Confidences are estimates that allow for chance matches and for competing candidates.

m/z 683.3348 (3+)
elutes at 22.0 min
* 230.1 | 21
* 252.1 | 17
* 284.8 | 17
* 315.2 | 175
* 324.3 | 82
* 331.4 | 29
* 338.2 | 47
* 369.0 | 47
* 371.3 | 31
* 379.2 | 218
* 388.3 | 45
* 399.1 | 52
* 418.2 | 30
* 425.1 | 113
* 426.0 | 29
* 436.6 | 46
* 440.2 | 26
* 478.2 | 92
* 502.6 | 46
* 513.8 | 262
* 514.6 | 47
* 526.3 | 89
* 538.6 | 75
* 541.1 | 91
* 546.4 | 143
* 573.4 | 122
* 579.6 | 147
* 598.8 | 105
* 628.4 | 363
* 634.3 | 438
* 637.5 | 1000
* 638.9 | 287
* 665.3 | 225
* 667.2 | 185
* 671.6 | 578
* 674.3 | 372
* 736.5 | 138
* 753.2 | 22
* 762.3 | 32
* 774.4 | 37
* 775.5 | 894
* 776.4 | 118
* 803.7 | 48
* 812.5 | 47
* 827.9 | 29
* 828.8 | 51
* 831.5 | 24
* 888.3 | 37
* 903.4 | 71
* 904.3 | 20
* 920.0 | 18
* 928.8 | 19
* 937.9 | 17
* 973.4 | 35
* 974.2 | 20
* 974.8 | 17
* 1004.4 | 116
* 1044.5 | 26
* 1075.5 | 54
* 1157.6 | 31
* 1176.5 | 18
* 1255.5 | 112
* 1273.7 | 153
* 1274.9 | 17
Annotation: y(2) +YR 338.2, y(3) +S 425.1, y(4) +T 526.3, y(6) +PL 736.5, y(6)++ 369.0, y(7) +S[+79.9663] 903.4, y(8) +T 1004.4, y(9) +A 1075.5, y(9)++ 538.6, y(10) +T 1176.5, y(11) +P 1273.7, y(11)++ 637.5, b(1) +[+229.1629]-T 331.4, b(2) +S 418.2, b(3) +Q 546.4, b(4)++ +T 324.3, b(5) +Q 775.5, b(8) +PTA 1044.5, b(9)++ +T 573.4, b(13)++ 812.5, y(11)-H2O++ 628.4, b(8)-H2O++ 513.8, y(3) iso1 426.0, b(5) iso1 776.4, y(7) iso1 904.3
Interpretation: [+229.1629]-TSQTQPTATS[+79.9663]PLTSYR
Est. probability: 99%
Mods: a TMT 6/10/11-plex tag on the N-terminus and phosphorylation on S10 | Chemical formula: C81[13C]4H140N22[15N]O33P | Theoretical neutral mass: 2046.9826 Da | Bond coverage: 13 of 15 | Taxon: Homo sapiens | Neutral mass: 2046.983 Da | Order not fixed by the main ion series: P11-L12, Y15-R16

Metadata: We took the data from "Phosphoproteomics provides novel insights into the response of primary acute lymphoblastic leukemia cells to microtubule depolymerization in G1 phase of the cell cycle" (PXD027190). The analysed material came from Homo sapiens. Conditions of this sample: strain: ALL-5 primary acute lymphoblastic leukemia cells; material: cells (G1 phase, elutriated); health: acute lymphoblastic leukemia; medium: Iscove's Modified Dulbecco's Medium with supplements; extract: phosphopeptide enriched (TiO2 and Fe-NTA). The digest was prepared with trypsin. The peptides were measured on Orbitrap Fusion Lumos. Expect fragment mass errors of up to 0.5 m/z.